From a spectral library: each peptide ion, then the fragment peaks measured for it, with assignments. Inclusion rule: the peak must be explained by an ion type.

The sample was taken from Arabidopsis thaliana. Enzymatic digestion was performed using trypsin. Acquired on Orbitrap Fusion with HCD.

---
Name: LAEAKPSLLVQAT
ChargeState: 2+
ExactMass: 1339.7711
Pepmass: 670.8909
mz_array: [101.0707, 120.0652, 157.1333, 172.1076, 173.0919, 185.1284, 191.1027, 200.1032, 200.1390, 213.1604, 228.1346, 272.1241, 280.1657, 298.1765, 299.1736, 301.1506, 302.1352, 314.1708, 319.1617, 385.2087, 405.7408, 411.2608, 462.2823, 510.3289, 511.8117, 513.3075, 782.4735, 792.4572, 810.4733, 923.5583, 1004.6166, 1022.6245]
intensity_array: [134, 136, 188, 67, 179, 303, 147, 131, 86, 37, 201, 51, 46, 106, 44, 272, 51, 88, 132, 166, 44, 173, 134, 205, 71, 143, 58, 77, 537, 1000, 56, 510]
ion: ["imm Q", "y1", "a2", "internal-QA-28", "y2-18", "b2", "y2", "internal-QA", "internal-AK", "internal-LV", "internal-VQ", "internal-AEA", "internal-PSL-18", "internal-PSL", "internal-VQA", "y3-18", "y3-17", "b3", "y3", "b4", "b8(2+)", "internal-PSLL", "b9(2+)", "internal-PSLLV", "b10(2+)", "b5", "a8", "b8-18", "b8", "b9", "b10-18", "b10"]
Match confidence: 99%

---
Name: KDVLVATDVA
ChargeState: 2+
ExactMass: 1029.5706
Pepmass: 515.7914
mz_array: [84.0801, 86.0958, 88.0387, 90.0542, 171.1119, 185.1643, 187.1069, 189.1224, 199.0705, 213.1584, 215.1018, 217.0810, 226.1187, 244.1281, 270.1078, 278.1780, 288.1182, 313.6962, 316.1493, 325.1867, 328.1860, 343.1965, 355.2140, 364.2244, 387.1882, 412.7290, 427.2555, 428.2850, 438.2703, 456.2799, 458.2217, 527.3522, 537.3402, 555.3491, 598.3953, 626.3858, 709.4229, 727.4329, 824.4500, 842.4599, 941.5308]
intensity_array: [156, 78, 62, 117, 36, 19, 127, 178, 34, 35, 97, 98, 29, 100, 173, 19, 156, 47, 39, 42, 64, 156, 117, 22, 146, 64, 42, 48, 27, 217, 23, 119, 29, 608, 21, 256, 85, 56, 141, 1000, 39]
ion: ["imm K-17", "imm L/I", "imm D", "y1", "y2-18", "internal-VL-28", "internal-DV-28", "y2", "internal-TD-18", "internal-VL", "internal-DV", "internal-TD", "b2-18", "b2", "internal-ATD-18", "b5(2+)", "internal-ATD", "b6(2+)", "internal-TDV", "b3-18", "internal-DVL", "b3", "b7-18(2+)", "b7(2+)", "y4-18", "b8-18(2+)", "internal-DVLV", "a4", "b4-18", "b4", "y5-18", "a5", "b5-18", "b5", "a6", "b6", "b7-18", "b7", "b8-18", "b8", "b9"]
Match confidence: 99%

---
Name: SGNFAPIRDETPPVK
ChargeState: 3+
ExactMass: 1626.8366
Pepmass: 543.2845
mz_array: [117.0647, 120.0797, 129.1011, 130.0851, 145.0595, 147.1116, 172.0704, 234.1225, 259.1027, 262.1173, 294.1804, 319.1393, 333.1539, 343.2325, 378.1759, 406.1716, 440.2852, 460.1822, 527.7958, 541.3339, 567.3206, 567.8120, 576.3229, 611.8420, 685.3760, 712.3619, 733.8855, 742.3976, 762.3949, 770.9094, 785.4033, 1151.6351]
intensity_array: [98, 73, 91, 78, 199, 148, 39, 91, 163, 58, 32, 28, 35, 79, 45, 41, 296, 35, 32, 63, 30, 41, 1000, 633, 461, 134, 95, 198, 141, 111, 28, 65]
ion: ["a2", "imm F", "y1-18", "y1-17", "b2", "y1", "internal-GN", "internal-NF-28", "b3", "internal-NF", "internal-PPV", "internal-GNF", "internal-NFA", "y3", "a4", "b4", "y4", "b5-17", "y9(2+)", "y5", "y10-18(2+)", "y10-17(2+)", "y10(2+)", "y11(2+)", "y12(2+)", "internal-PIRDET", "y13-17(2+)", "y13(2+)", "y14-17(2+)", "y14(2+)", "y7", "y10"]
Match confidence: 99%

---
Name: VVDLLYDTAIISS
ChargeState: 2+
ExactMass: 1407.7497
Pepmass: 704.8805
mz_array: [106.0493, 136.0753, 171.1488, 173.1281, 175.0710, 193.0815, 199.1439, 199.1803, 201.1232, 227.1753, 229.1182, 270.1089, 286.1761, 288.1192, 306.1666, 314.1715, 328.1866, 342.2029, 399.2619, 401.2042, 427.2560, 441.2726, 451.1826, 505.2679, 512.3454, 540.3416, 901.4693, 919.4774, 972.5106, 990.5152]
intensity_array: [205, 100, 543, 139, 408, 1000, 323, 106, 393, 141, 125, 75, 73, 113, 85, 542, 155, 239, 163, 169, 241, 217, 81, 97, 54, 173, 95, 88, 145, 127]
ion: ["y1", "imm Y", "a2", "internal-IS-28", "y2-18", "y2", "b2", "internal-LL-28", "internal-IS", "internal-LL", "internal-DL", "internal-DTA-18", "a3", "internal-DTA", "y3", "b3", "internal-VDL", "internal-DLL", "a4", "internal-DTAI", "b4", "internal-VDLL", "internal-YDTA", "internal-DLLY", "a5", "b5", "b8-18", "b8", "b9-18", "b9"]
Match confidence: 99%

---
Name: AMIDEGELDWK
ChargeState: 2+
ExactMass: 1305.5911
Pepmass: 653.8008
mz_array: [104.0525, 129.1022, 147.1127, 159.0910, 175.0897, 201.1233, 203.0847, 229.1184, 245.0768, 316.1150, 316.1674, 333.1921, 415.1855, 431.1429, 448.2202, 561.3062, 729.3628, 747.3682, 858.3966, 876.4126, 991.4379, 1104.5221]
intensity_array: [90, 56, 89, 65, 947, 86, 615, 167, 68, 61, 99, 639, 88, 91, 255, 159, 52, 450, 110, 399, 1000, 553]
ion: ["imm M", "y1-18", "y1", "imm W", "a2", "internal-ID-28", "b2", "internal-ID", "internal-DE", "internal-EGE", "b3", "y2", "internal-IDEG", "internal-DEGE", "y3", "y4", "y6-18", "y6", "y7-18", "y7", "y8", "y9"]
Match confidence: 99%